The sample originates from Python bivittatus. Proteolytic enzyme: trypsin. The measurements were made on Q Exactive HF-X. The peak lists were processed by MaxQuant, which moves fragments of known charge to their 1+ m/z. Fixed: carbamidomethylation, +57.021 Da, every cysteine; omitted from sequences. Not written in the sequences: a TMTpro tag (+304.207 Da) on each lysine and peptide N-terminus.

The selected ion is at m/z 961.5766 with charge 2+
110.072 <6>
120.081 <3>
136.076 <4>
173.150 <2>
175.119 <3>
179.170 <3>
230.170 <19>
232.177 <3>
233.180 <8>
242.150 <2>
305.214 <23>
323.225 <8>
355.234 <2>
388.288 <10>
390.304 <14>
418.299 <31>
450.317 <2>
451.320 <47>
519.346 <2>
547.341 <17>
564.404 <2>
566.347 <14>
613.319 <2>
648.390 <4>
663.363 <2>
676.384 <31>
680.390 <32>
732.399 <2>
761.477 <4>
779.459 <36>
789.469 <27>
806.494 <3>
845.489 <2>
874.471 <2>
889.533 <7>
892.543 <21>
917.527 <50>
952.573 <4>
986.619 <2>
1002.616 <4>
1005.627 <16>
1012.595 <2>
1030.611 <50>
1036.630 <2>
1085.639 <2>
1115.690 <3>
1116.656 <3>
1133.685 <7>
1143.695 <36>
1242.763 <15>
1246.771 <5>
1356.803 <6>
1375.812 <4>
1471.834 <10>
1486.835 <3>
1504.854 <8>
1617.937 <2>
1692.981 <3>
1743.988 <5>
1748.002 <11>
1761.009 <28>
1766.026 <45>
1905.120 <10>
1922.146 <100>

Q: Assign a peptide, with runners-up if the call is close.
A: IEELQLIVNDK
Posterior probability: 99%

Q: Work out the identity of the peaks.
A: 242.150 = int(LQ); 305.214 = cleaved tag; 355.234 = int(LQL); 390.304 = a1; 418.299 = b1; 451.320 = y1; 519.346 = a2; 547.341 = b2; 566.347 = y2; 648.390 = a3; 663.363 = y3-NH3; 676.384 = b3; 680.390 = y3; 761.477 = a4; 779.459 = y4; 789.469 = b4; 889.533 = a5; 892.543 = y5; 917.527 = b5; 952.573 = precursor-H2O 2+; 1002.616 = a6; 1005.627 = y6; 1012.595 = b6-H2O; 1030.611 = b6; 1116.656 = y7-NH3; 1133.685 = y7; 1143.695 = b7; 1242.763 = b8; 1246.771 = y8; 1356.803 = b9; 1375.812 = y9; 1471.834 = b10; 1486.835 = y10-H2O; 1504.854 = y10; 1922.146 = precursor